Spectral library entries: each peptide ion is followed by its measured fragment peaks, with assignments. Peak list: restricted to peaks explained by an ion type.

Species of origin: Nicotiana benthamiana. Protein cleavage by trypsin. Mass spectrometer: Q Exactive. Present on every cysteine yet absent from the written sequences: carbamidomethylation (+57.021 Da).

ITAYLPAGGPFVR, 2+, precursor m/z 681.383
120.0809 248 F immonium
136.0756 309 Y immonium
145.0966 33 int. TA-28
173.0920 45 int. TA
175.1189 76 y1
183.1495 29 int. LP-28
187.1438 83 a2
197.1284 159 b2-18
207.1128 37 int. AY-28
211.1446 23 int. LP
212.1031 24 int. GGP
215.1388 100 b2
235.1070 65 int. AY
249.1591 57 int. YL-28
268.1656 205 b3-18
277.1540 43 int. YL
286.1766 63 b3
318.1459 25 int. TAY-18
336.1552 180 int. TAY
348.1921 31 int. AYL
400.7240 73 y8^2
421.2446 140 a4
431.2299 49 b4-18
449.2390 143 b4
518.3080 24 y4
632.3530 63 y6
659.3797 21 b6
703.3885 42 y7
783.4194 37 y8-17
800.4409 999 y8
913.5200 161 y9
1076.5907 65 y10
1147.6189 74 y11
Conf.: confident, 99%